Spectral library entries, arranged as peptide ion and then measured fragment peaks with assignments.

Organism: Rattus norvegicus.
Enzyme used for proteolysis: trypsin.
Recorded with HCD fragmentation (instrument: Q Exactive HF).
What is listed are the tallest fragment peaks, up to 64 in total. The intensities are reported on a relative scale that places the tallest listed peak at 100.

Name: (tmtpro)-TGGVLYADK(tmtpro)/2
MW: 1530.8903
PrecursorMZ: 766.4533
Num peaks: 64
120.0812 5
136.0760 10 imm. Y
158.0926 6
173.1498 7
174.1532 8
175.1194 28
214.1189 7 int GGV
215.1143 9
230.1705 90
232.1768 7
233.1804 17
248.1938 6
255.1453 7
304.0284 23
305.2147 65 tag ion
312.1664 6
322.2408 5
323.2257 11
345.2248 40
348.2568 8
362.2359 11
376.2520 17
378.2667 7 a(1)
388.2880 20
393.1514 5
406.2627 26 b(1)
411.1614 5
418.2981 6
420.2407 8
451.3204 100 y(1)
456.7664 5
463.2834 10 b(2)
492.2846 9
520.3059 41 b(3)
540.8107 7
548.3710 7
562.3130 6
566.3475 21 y(2)
591.3794 44 a(4)
619.3744 68 b(4)
635.3445 7
637.3848 25 y(3)
663.3436 9
666.3419 9
704.4628 11 a(5)
732.4587 50 b(5)
800.4484 22 y(4)
867.5269 12 a(6)
895.5223 20 b(6)
913.5318 10 y(5)
966.5497 6
1081.5747 16
1112.5686 22
1126.6324 6
1359.6075 9
1370.6492 5
1371.6509 5
1371.7485 6
1374.6566 6
1374.7570 9
1375.6270 10
1375.7733 15
1376.6373 50
1376.7749 17
Estimated confidence: almost certain

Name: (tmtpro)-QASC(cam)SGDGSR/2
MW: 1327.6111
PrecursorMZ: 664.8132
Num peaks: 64
121.4033 3
138.2676 2
145.0608 4 int SG
158.0924 13 y(1)-NH3
175.1190 27 y(1)
188.6656 2
209.4419 2
210.1214 29
210.1275 4
226.1117 2
230.1702 4
233.1805 3
245.1242 4 y(2)-NH3
248.0699 5 int SC(cam)
254.1244 7
284.1355 5
285.1190 2
301.1617 5 y(3)-H2O
302.1462 11 y(3)-NH3
304.0277 21
305.2141 4 tag ion
319.1723 100 y(3)
322.2410 2
324.6831 2
374.2008 2
390.5198 2
405.2780 6 a(1)
417.1728 3 y(4)-NH3
420.1186 3 int C(cam)SGD
426.1505 2
432.9731 3
433.2731 20 b(1)
491.2215 4 y(5)
504.3097 9 b(2)
525.2732 2
560.2606 2
565.3106 11
578.2538 4 y(6)
591.3423 5 b(3)
610.8439 3
615.3399 2
648.3995 5
675.7201 3
723.3790 3 a(4)
738.2809 4 y(7)
751.3701 3 b(4)
756.4784 3
825.3171 3 y(8)
896.3500 9 y(9)
897.7287 3
1010.4511 5 b(7)
1065.4558 2
1082.4917 2
1096.4391 4
1150.4558 3
1151.4578 4
1154.4757 3
1156.4730 5
1167.4785 8
1168.4796 19
1171.4918 14
1172.4979 18
1173.4999 21
1224.7749 3
Estimated confidence: almost certain

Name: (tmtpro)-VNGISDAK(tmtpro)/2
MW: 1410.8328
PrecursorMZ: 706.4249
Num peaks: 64
120.0811 11
136.0760 11
158.0926 9
173.1498 7
175.1192 51
175.1566 8
212.1033 9
230.1704 93
232.1769 7
233.1803 16
248.1941 10
271.1767 8
277.1184 6
285.1558 6 int NGI
293.1946 8
304.0197 8
304.0306 15
304.2306 8
305.2146 91 tag ion
323.2252 6
348.2566 6
376.2519 16
376.2882 61 a(1)
384.1513 7
388.2879 20
390.3038 10
404.2830 100 b(1)
418.2988 18
451.3203 63 y(1)
461.3044 8
487.2996 13
490.3306 6 a(2)
497.2826 7
518.3267 37 b(2)
522.3577 80 y(2)
523.3206 9
575.3481 55 b(3)
589.3629 7
606.3334 11
637.3837 17 y(3)
652.3639 10
660.4370 34 a(4)
688.4320 29 b(4)
724.4169 43 y(4)
733.4161 7
742.3849 12
775.4611 11 b(5)
796.4150 6
890.4916 43 b(6)
894.5233 13 y(6)
961.5265 10 b(7)
991.5372 6 y(7)-NH3
1008.5651 18 y(7)
1107.6307 7
1182.6835 8
1233.6002 7
1236.6079 7
1237.6969 6
1238.6210 8
1239.6167 9
1251.6110 7
1251.7075 9
1254.7109 19
1255.7184 28
Estimated confidence: almost certain

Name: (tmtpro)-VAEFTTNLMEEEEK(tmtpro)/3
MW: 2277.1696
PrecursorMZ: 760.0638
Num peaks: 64
120.0810 98 imm. F
136.0757 15
155.0815 7
167.0815 13
169.1335 6
175.1190 7
185.0920 11
213.0868 9
216.0977 16 int TN
230.1701 24
231.1123 6
233.0954 8 int ME-CO
233.1801 9
241.0817 18 int EE-H2O
259.0923 12 int EE
261.0901 11 int ME
304.0269 6
305.2140 29 tag ion
359.2138 6
376.2187 6
376.2874 12 a(1)
384.7320 8
388.2874 12
404.2824 34 b(1)
417.7373 13
419.2571 6
426.7426 11
442.2730 6
451.3195 100 y(1)
459.2557 27
468.2613 21
475.3197 29 b(2)
562.3521 9 y(2)-H2O
564.4039 14
567.3097 10
576.3678 6 a(3)
580.3622 31 y(2)
590.8296 14
603.3586 7
604.3622 100 b(3)
614.3831 7
632.3687 8
646.3845 9
671.4048 12
688.2962 6
691.3949 6 y(3)-H2O
696.3519 21
709.4047 19 y(3)
723.4356 8 a(4)
751.4305 54 b(4)
768.4573 19
815.4257 6
834.4681 17 b(5)-H2O
838.4473 11 y(4)
843.4202 22
852.4779 19 b(5)
875.4974 6
893.4521 6
935.5155 14 b(6)-H2O
953.5260 7 b(6)
967.4899 10 y(5)
975.5049 7
990.4879 6
1067.5687 19 b(7)
Estimated confidence: almost certain

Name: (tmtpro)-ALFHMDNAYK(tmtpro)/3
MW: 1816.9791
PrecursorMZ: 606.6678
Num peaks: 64
120.0811 45 imm. F
136.0759 90 imm. Y
156.0770 10
158.0926 15
175.1192 64
193.1087 8
209.9969 19
210.0032 14
210.0876 9
230.1704 35
233.1806 13
235.1193 13
269.1069 7
285.1348 9
288.2029 44
294.6935 14
295.1405 8
304.0260 17
305.2145 64 tag ion
313.1504 10
323.2251 54
347.2162 8
348.2567 15 a(1)
362.2361 9
376.2516 67 b(1)
387.2349 21 b(4) 2+
388.2880 27
390.3040 17
406.2620 8
418.2987 32
451.3203 77 y(1)
452.2829 12
461.3410 11 a(2)
475.3205 24
489.3360 79 b(2)
505.3312 11
510.2692 13 b(6) 2+
513.3113 8
529.8109 8
574.3456 23
588.4051 8
589.3635 49
600.4033 11
608.4097 23 a(3)
614.3839 17 y(2)
636.4047 100 b(3)
638.3477 60
662.3379 13
685.4247 9 y(3)
724.4321 18
751.4294 10
752.4273 36
773.4625 8 b(4)
828.8936 11
831.4024 10
860.4879 8
865.5126 9
914.4911 7 y(5)
986.5493 12
987.5474 21
990.5598 16
991.5618 20
992.5644 25
993.5667 28
Estimated confidence: almost certain

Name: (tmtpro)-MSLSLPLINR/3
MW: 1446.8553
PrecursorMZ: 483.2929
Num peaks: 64
120.0811 16
136.0760 7
136.6058 2
155.1181 3
157.0721 4
158.0926 11 y(1)-NH3
159.0920 3
173.1287 8 int SL-CO
175.1192 35 y(1)
183.1134 4 int SL-H2O
183.1495 42 int LP-CO
201.1234 3 int SL
211.0099 7
211.0163 19
211.1443 34 int LP
212.1032 8
227.1756 3 int LI
228.1347 4 int IN
230.1705 8
233.1805 2
255.1091 7
270.1451 4
272.1354 20 y(2)-NH3
272.1719 2
289.1622 7 y(2)
304.0201 4
304.0308 10
305.2145 12 tag ion
306.6950 9 y(5) 2+
324.2288 5 int LPL
348.2564 3
362.2369 3
368.1932 2
385.2197 6 y(3)-NH3
402.2459 37 y(3)
404.2832 4
408.2599 12 a(1)
418.2983 5
436.2552 43 b(1)
438.2712 2 int PLIN
495.2924 6 a(2)
505.2763 18 b(2)-H2O
509.3045 4
515.3304 38 y(4)
522.2856 2
523.2877 65 b(2)
578.3307 3
595.3564 10 y(5)-NH3
608.3763 11 a(3)
612.3537 3
612.3832 100 y(5)
612.4117 3
618.3594 5 b(3)-H2O
636.3715 24 b(3)
695.4075 5 a(4)
703.4323 4
704.3895 3
705.3932 42 b(4)-H2O
723.4033 27 b(4)
801.0558 2
812.4965 5 y(7)
1067.0291 2
1217.0164 2
1408.4221 3
Estimated confidence: almost certain